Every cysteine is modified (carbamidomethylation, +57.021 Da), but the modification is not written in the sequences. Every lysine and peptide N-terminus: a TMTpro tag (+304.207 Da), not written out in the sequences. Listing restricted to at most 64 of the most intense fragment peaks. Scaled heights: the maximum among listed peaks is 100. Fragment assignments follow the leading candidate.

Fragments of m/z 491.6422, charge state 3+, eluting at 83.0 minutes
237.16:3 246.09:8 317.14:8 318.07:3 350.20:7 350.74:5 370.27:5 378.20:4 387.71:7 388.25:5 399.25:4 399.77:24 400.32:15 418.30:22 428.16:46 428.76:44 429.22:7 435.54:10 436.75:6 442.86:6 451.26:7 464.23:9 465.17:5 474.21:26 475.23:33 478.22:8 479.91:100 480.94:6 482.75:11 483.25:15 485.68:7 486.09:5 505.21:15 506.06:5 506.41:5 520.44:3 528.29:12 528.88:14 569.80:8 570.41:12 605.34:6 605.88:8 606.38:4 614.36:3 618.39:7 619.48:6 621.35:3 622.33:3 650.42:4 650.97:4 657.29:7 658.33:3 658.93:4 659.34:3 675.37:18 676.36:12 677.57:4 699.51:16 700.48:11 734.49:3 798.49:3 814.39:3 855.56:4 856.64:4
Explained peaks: {"246.09": "y2", "317.14": "y3", "505.21": "y5", "618.39": "y6", "675.37": "y7", "387.71": "y8++", "479.91": "y10++", "699.51": "b4", "798.49": "b5", "399.77": "b5++", "855.56": "b6", "428.16": "b6++", "614.36": "b10++", "569.80": "b9-H2O++", "418.30": "b1 or y4", "528.29": "y11++ or b8++", "506.06": "y5 isotope"}
Candidates:
1. LPLAVGLSTAAR [almost certain]
Molecular formula: C60[13C]7H118N16[15N]2O18 | Calculated mass: 1471.9047 Da | Mass error: +0.0 ppm | Matched intensity: 44% | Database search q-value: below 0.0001 | Taxon: Streptomyces formicae | Measured neutral mass: 1471.905 Da

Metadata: This sample is of Streptomyces formicae origin. Conditions of this sample: material: whole-cell biomass; medium: SFM agar; time: 5 days growth. Digestion of the proteins employed trypsin. Instrument used: Orbitrap Eclipse. Fragmentation used: CID. MS2 resolution: low (0.5 m/z tolerance).